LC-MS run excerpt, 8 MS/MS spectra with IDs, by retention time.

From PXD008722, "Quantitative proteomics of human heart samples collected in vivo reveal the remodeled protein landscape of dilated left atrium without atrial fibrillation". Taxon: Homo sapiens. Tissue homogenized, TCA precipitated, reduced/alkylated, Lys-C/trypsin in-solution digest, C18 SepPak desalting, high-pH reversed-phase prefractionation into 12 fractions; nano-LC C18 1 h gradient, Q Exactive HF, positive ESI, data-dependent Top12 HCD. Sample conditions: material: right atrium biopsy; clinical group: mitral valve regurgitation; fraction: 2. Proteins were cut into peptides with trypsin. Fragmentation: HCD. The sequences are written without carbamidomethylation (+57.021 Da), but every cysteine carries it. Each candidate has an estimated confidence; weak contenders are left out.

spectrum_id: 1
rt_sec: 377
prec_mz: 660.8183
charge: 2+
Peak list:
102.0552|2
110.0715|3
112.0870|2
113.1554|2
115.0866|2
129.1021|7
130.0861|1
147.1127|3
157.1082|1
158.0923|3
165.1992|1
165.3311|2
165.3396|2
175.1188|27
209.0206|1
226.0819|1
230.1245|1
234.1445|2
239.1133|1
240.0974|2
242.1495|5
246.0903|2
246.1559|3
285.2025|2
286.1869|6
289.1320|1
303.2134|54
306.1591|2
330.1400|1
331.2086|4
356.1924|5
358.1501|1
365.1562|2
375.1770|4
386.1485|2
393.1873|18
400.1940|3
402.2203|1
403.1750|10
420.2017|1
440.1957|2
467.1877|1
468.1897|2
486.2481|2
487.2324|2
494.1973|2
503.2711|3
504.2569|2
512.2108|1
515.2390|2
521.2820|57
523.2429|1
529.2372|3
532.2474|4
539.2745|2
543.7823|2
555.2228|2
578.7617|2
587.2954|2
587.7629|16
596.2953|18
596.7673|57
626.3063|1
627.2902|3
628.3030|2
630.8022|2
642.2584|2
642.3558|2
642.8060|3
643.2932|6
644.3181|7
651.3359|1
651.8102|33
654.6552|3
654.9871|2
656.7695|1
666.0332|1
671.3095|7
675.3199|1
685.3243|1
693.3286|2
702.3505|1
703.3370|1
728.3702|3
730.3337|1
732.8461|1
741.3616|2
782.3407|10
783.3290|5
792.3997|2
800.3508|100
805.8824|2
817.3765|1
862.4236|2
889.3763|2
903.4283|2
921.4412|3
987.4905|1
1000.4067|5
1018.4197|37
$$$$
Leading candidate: ENREVGDW[Dioxidation]RK - 0.90
PTMs: dioxidation on W8
Theoretical neutral mass: 1319.6218 Da
Error: +0.2 ppm
Backbone bonds with an ion: 9 of 9
Observed mass: 1319.622 Da
Fragment annotation: 102.0552 = a1 | 112.0870 = Imm-R-NH3 | 129.1021 = y1-H2O | 130.0861 = y1-NH3 | 147.1127 = y1 | 226.0819 = b2-H2O | 285.2025 = y2-H2O | 286.1869 = y2-NH3 | 303.2134 = y2 | 375.1770 = int. W[Dioxidation]R | 400.1940 = b3 | 503.2711 = y3-H2O | 504.2569 = y3-NH3 | 512.2108 = b4-NH3 | 521.2820 = y3 | 529.2372 = b4 | 539.2745 = y8^2 | 578.7617 = b9-H2O^2 | 587.2954 = y9-H2O^2 | 587.7629 = b9^2 | 596.2953 = y9^2 | 628.3030 = b5 | 651.8102 = p-H2O^2 | 675.3199 = y5-H2O | 685.3243 = b6 | 693.3286 = y5 | 782.3407 = b7-H2O | 783.3290 = b7-NH3 | 792.3997 = y6 | 800.3508 = b7 | 903.4283 = y7-H2O | 921.4412 = y7 | 1000.4067 = b8-H2O | 1018.4197 = b8

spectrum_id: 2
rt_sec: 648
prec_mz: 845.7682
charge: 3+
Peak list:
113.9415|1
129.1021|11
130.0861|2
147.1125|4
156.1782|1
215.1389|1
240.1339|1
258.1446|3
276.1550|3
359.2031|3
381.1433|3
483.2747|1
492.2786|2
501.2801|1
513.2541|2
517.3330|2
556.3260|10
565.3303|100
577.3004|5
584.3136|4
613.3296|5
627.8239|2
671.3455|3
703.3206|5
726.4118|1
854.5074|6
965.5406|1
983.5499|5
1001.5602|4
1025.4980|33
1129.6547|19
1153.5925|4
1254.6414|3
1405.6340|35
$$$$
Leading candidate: SSDLKRINGFCTKPQESPGAPSR selected as M+3 - 0.85; alternatively SSDLKRIN[Deamidated]GFCTKPQESPGAPSR selected as M+2 - 0.05
PTMs: only the fixed ones
Theoretical neutral mass: 2531.2551 Da
Backbone bonds with an ion: 6 of 22
Observed mass: 2534.283 Da (M+3 peak)
Fragment annotation (top candidate): 359.2031 = y3 | 513.2541 = y10^2 | 577.3004 = y11^2 | 584.3136 = y6 | 627.8239 = y12^2 | 671.3455 = y7 | 1025.4980 = y10 | 1153.5925 = y11 | 1254.6414 = y12

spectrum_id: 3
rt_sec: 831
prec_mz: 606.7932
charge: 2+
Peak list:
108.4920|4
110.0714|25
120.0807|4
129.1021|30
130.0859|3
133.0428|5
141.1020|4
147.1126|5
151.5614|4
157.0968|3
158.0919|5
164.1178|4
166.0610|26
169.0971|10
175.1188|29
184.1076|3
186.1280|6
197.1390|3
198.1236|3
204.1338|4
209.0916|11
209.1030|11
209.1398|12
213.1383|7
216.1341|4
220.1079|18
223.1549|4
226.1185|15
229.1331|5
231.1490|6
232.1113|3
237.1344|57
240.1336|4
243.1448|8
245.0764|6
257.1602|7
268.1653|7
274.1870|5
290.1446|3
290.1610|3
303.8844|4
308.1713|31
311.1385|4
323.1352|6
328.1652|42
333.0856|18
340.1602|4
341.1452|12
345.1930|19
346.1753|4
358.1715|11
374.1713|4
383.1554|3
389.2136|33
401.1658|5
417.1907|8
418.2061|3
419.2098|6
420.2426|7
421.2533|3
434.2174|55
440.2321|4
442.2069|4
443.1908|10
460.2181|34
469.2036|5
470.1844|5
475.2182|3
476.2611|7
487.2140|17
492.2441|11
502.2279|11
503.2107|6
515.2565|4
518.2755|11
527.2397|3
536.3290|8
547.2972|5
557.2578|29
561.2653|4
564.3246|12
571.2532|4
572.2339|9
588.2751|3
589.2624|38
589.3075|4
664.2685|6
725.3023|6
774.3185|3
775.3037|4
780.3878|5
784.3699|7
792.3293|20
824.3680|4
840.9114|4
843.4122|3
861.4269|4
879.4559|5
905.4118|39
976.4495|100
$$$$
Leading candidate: VHAIQCDVRD - 0.99
PTMs: only the fixed ones
Theoretical neutral mass: 1211.5717 Da
Error: +0.1 ppm
Backbone bonds with an ion: 7 of 9
Observed mass: 1211.572 Da
Fragment annotation: 110.0714 = Imm-H | 133.0428 = Imm-C(cam) | 209.1398 = a2 | 237.1344 = b2 | 290.1446 = y2 | 290.1610 = b3-H2O | 308.1713 = b3 | 389.2136 = y3 | 421.2533 = b4 | 487.2140 = y4-NH3 | 557.2578 = y9^2 | 664.2685 = y5 | 774.3185 = y6-H2O | 775.3037 = y6-NH3 | 792.3293 = y6 | 824.3680 = b7 | 905.4118 = y7 | 976.4495 = y8

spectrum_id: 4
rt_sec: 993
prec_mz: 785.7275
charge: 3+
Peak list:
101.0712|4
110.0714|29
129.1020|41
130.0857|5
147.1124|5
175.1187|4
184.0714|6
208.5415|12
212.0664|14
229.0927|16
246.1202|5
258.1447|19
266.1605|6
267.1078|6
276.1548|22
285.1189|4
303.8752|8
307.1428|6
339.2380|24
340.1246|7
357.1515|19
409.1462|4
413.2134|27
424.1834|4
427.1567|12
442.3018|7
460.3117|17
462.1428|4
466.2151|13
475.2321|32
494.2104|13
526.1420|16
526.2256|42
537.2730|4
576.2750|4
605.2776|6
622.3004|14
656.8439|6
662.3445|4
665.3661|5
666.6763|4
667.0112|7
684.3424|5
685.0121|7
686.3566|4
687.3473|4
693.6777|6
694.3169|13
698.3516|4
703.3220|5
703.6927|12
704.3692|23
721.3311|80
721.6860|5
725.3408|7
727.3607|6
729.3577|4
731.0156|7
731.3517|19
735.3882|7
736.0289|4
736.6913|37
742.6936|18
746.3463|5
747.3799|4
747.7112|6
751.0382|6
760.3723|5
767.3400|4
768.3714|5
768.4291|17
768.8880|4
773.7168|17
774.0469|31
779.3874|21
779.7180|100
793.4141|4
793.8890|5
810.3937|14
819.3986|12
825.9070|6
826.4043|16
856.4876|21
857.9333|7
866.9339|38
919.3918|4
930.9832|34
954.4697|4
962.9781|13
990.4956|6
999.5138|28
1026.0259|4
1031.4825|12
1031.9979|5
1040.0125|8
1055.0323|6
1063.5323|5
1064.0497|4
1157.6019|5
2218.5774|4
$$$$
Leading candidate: NNQHKLTLSMRPDDKYHEK selected as M+1 - 0.99
PTMs: none
Theoretical neutral mass: 2353.1597 Da
Backbone bonds with an ion: 14 of 18
Observed mass: 2354.161 Da (M+1 peak)
Fragment annotation: 101.0712 = Imm-Q | 110.0714 = Imm-H | 129.1020 = y1-H2O | 130.0857 = y1-NH3 | 147.1124 = y1 | 212.0664 = b2-NH3 | 229.0927 = b2 | 258.1447 = y2-H2O | 266.1605 = int. HK | 267.1078 = int. HE | 276.1548 = y2 | 340.1246 = b3-NH3 | 357.1515 = b3 | 413.2134 = y3 | 466.2151 = a4 | 494.2104 = b4 | 576.2750 = y4 | 605.2776 = b5-NH3 | 622.3004 = b5 | 662.3445 = b11^2 | 666.6763 = y16^3 | 667.0112 = y16^3 M+1 | 686.3566 = y5-H2O | 687.3473 = y5-NH3 | 694.3169 = y11-H2O^2 | 703.3220 = y11^2 | 704.3692 = y5 | 735.3882 = b6 | 747.3799 = y18^3 | 747.7112 = y18^3 M+1 | 779.3874 = p-H2O^3 | 779.7180 = p-NH3^3 | 810.3937 = y13^2 | 819.3986 = y6 | 825.9070 = b14^2 | 826.4043 = b14^2 M+1 | 857.9333 = y14-H2O^2 | 866.9339 = y14^2 | 930.9832 = y15^2 | 962.9781 = b16-NH3^2 | 999.5138 = y16^2 | 1031.4825 = y8 | 1040.0125 = b17^2 | 1055.0323 = y17-NH3^2 | 1063.5323 = y17^2

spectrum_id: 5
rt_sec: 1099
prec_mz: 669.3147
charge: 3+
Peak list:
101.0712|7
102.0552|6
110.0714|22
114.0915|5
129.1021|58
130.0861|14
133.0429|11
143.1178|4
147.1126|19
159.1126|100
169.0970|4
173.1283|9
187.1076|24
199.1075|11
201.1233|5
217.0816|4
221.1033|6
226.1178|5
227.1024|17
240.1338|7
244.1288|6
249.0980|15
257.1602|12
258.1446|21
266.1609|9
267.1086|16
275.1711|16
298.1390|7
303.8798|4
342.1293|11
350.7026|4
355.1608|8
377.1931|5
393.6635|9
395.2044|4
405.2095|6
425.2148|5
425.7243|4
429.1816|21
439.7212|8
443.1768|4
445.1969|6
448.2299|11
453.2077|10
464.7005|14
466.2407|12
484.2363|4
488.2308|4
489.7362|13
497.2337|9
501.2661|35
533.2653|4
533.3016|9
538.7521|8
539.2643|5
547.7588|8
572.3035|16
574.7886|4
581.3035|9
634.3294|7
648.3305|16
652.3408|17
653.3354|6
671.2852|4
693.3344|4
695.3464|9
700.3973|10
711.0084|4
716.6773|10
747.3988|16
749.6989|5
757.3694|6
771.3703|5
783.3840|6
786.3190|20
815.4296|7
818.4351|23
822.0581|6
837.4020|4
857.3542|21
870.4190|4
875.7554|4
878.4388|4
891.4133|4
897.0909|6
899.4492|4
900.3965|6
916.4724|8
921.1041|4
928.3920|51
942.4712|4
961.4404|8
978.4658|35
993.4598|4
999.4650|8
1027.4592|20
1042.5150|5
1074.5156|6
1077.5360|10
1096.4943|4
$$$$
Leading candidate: ARGCPEDAAVCAVDKNGSK selected as M+1 - 0.99
PTMs: only the fixed ones
Theoretical neutral mass: 2003.9153 Da
Backbone bonds with an ion: 12 of 18
Observed mass: 2004.922 Da (M+1 peak)
Fragment annotation: 102.0552 = Imm-E | 129.1021 = y1-H2O | 130.0861 = y1-NH3 | 133.0429 = Imm-C(cam) | 147.1126 = y1 | 342.1293 = int. PED | 393.6635 = b7^2 | 405.2095 = y4 | 429.1816 = b8^2 | 445.1969 = b4 | 464.7005 = b9^2 | 489.7362 = y9^2 | 533.3016 = y5 | 574.7886 = y11^2 | 648.3305 = y6 | 671.2852 = b6 | 747.3988 = y7 | 786.3190 = b7 | 818.4351 = y8 | 857.3542 = b8 | 900.3965 = a9 | 928.3920 = b9 | 961.4404 = y9-NH3 | 978.4658 = y9 | 999.4650 = a10 | 1027.4592 = b10 | 1077.5360 = y10

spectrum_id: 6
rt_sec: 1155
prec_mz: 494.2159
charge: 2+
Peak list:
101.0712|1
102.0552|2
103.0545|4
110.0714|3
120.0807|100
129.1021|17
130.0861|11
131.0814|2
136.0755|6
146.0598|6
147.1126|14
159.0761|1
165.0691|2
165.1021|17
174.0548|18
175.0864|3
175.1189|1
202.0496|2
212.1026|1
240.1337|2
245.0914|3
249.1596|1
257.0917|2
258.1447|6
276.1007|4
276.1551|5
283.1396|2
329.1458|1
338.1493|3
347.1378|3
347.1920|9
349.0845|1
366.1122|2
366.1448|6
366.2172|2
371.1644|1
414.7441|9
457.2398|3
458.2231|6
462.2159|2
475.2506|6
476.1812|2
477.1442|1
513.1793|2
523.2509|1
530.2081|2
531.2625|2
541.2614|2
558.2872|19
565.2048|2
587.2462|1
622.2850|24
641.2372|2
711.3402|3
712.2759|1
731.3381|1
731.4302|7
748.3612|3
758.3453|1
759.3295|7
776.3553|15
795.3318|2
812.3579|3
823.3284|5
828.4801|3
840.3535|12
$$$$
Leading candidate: FW[Dioxidation]M[Oxidation]QAEK - 0.90
PTMs: dioxidation on W2 and oxidation on M3
Theoretical neutral mass: 986.4168 Da
Error: +0.5 ppm
Backbone bonds with an ion: 6 of 6
Observed mass: 986.417 Da
Fragment annotation: 101.0712 = Imm-Q | 102.0552 = Imm-E | 120.0807 = Imm-F | 129.1021 = y1-H2O | 130.0861 = y1-NH3 | 147.1126 = y1 | 258.1447 = y2-H2O | 276.1007 = int. M[Oxidation]Q | 276.1551 = y2 | 329.1458 = int. QAE | 338.1493 = a2 | 347.1378 = int. M[Oxidation]QA | 347.1920 = y3 | 366.1122 = int. W[Dioxidation]M[Oxidation] | 366.1448 = b2 | 457.2398 = y4-H2O | 458.2231 = y4-NH3 | 462.2159 = p-CH4SO^2 | 475.2506 = y4 | 476.1812 = int. M[Oxidation]QAE | 513.1793 = b3 | 558.2872 = y5-CH4SO | 565.2048 = int. W[Dioxidation]M[Oxidation]QA | 622.2850 = y5 | 641.2372 = b4 | 712.2759 = b5 | 776.3553 = y6-CH4SO | 823.3284 = y6-NH3 | 840.3535 = y6

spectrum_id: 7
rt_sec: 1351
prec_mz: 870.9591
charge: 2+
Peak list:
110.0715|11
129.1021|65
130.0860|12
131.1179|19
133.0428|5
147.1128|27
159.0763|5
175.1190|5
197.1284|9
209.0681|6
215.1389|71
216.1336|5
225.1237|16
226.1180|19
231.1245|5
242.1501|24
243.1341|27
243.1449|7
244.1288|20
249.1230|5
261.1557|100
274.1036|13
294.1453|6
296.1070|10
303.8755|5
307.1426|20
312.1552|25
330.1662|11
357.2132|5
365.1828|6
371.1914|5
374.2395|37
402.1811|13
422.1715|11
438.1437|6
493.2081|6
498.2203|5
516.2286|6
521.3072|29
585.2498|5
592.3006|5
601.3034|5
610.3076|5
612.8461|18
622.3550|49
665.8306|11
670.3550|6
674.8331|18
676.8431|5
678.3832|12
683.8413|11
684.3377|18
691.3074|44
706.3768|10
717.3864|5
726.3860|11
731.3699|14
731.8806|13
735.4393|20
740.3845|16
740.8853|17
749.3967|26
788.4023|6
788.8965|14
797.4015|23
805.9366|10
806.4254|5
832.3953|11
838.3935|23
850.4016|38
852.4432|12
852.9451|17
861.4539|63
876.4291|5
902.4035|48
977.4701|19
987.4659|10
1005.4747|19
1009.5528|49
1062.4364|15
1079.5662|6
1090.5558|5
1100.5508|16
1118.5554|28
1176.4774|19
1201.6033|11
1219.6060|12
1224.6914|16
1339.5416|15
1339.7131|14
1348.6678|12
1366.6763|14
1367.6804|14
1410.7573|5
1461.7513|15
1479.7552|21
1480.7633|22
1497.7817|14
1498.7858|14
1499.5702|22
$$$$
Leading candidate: ELSADSKHHITFINK selected as M+1 - 0.99
PTMs: none
Theoretical neutral mass: 1738.9002 Da
Backbone bonds with an ion: 12 of 14
Observed mass: 1739.904 Da (M+1 peak)
Fragment annotation: 110.0715 = Imm-H | 129.1021 = y1-H2O | 130.0860 = y1-NH3 | 147.1128 = y1 | 159.0763 = int. SA | 215.1389 = a2 | 216.1336 = int. SK | 225.1237 = b2-H2O | 243.1341 = b2 | 243.1449 = y2-H2O | 244.1288 = y2-NH3 | 249.1230 = int. TF | 261.1557 = y2 | 274.1036 = int. SAD | 312.1552 = b3-H2O | 330.1662 = b3 | 357.2132 = y3-NH3 | 374.2395 = y3 | 498.2203 = b5-H2O | 516.2286 = b5 | 521.3072 = y4 | 585.2498 = b6-H2O | 601.3034 = b11-H2O^2 | 610.3076 = b11^2 | 612.8461 = y10^2 | 622.3550 = y5 | 670.3550 = y11^2 | 674.8331 = b12-H2O^2 | 683.8413 = b12^2 | 684.3377 = b12^2 M+1 | 735.4393 = y6 | 740.3845 = b13^2 | 740.8853 = y13-NH3^2 | 749.3967 = y13^2 | 788.4023 = b14-H2O^2 | 788.8965 = b14-NH3^2 | 797.4015 = b14^2 | 805.9366 = y14^2 | 850.4016 = b8-H2O | 861.4539 = p-H2O^2 | 987.4659 = b9-H2O | 1005.4747 = b9 | 1009.5528 = y8 | 1100.5508 = b10-H2O | 1118.5554 = b10 | 1201.6033 = b11-H2O | 1219.6060 = b11 | 1224.6914 = y10 | 1339.7131 = y11 | 1348.6678 = b12-H2O | 1366.6763 = b12 | 1367.6804 = b12 M+1 | 1410.7573 = y12 | 1461.7513 = b13-H2O | 1479.7552 = b13 | 1480.7633 = y13-NH3 | 1497.7817 = y13 | 1498.7858 = y13 M+1

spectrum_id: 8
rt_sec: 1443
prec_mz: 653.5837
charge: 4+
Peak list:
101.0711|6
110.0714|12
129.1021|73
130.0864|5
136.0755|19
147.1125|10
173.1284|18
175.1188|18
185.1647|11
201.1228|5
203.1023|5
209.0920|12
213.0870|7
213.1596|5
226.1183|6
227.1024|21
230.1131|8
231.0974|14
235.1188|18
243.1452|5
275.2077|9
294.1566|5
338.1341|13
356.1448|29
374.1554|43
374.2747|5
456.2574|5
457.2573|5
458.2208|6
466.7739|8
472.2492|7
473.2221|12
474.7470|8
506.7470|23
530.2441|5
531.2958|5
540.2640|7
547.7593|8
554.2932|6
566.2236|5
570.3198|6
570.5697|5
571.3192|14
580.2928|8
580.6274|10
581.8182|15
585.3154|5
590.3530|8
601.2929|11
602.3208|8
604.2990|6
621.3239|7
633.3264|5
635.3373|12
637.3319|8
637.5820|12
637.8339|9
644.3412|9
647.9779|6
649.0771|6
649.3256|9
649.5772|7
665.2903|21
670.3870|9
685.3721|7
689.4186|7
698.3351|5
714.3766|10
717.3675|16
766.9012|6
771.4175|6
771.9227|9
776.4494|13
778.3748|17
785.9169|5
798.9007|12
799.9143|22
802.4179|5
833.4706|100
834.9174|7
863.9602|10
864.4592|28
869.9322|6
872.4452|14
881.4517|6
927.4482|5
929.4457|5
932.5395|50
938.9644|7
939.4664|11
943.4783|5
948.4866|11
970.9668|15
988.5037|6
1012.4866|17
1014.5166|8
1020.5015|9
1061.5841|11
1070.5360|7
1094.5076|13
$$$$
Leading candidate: KNTQVVSDAAYKGVHPHIVEM[Oxidation]DR selected as M+1 - 0.99
PTMs: oxidation on M21
Theoretical neutral mass: 2609.3020 Da
Backbone bonds with an ion: 15 of 22
Observed mass: 2610.306 Da (M+1 peak)
Fragment annotation: 101.0711 = Imm-Q | 110.0714 = Imm-H | 136.0755 = Imm-Y | 175.1188 = y1 | 226.1183 = b2-NH3 | 243.1452 = b2 | 294.1566 = int. GVH | 458.2208 = y7^2 | 472.2492 = b4 | 474.7470 = y8-CH4SO^2 | 506.7470 = y8^2 | 554.2932 = b5-NH3 | 566.2236 = y4 | 571.3192 = b5 | 580.2928 = y15^3 | 580.6274 = y15^3 M+1 | 601.2929 = y5-CH4SO | 637.3319 = p-CH4SO^4 | 637.5820 = p-CH4SO^4 M+1 | 637.8339 = p-CH4SO^4 M+2 | 644.3412 = b12-H2O^2 | 649.0771 = p-NH3^4 | 649.3256 = p-NH3^4 M+1 | 649.5772 = p-NH3^4 M+2 | 665.2903 = y5 | 670.3870 = b6 | 685.3721 = y12-CH4SO^2 | 714.3766 = y6-CH4SO | 717.3675 = y12^2 | 766.9012 = y13-CH4SO^2 | 778.3748 = y6 | 798.9007 = y13^2 | 799.9143 = b15^2 | 869.9322 = y15^2 | 872.4452 = b8 | 927.4482 = y16^2 | 938.9644 = y17-CH4SO^2 | 939.4664 = y17-CH4SO^2 M+1 | 943.4783 = b9 | 948.4866 = y8-CH4SO | 970.9668 = y17^2 | 988.5037 = y18-CH4SO^2 | 1012.4866 = y8 | 1014.5166 = b10 | 1020.5015 = y18^2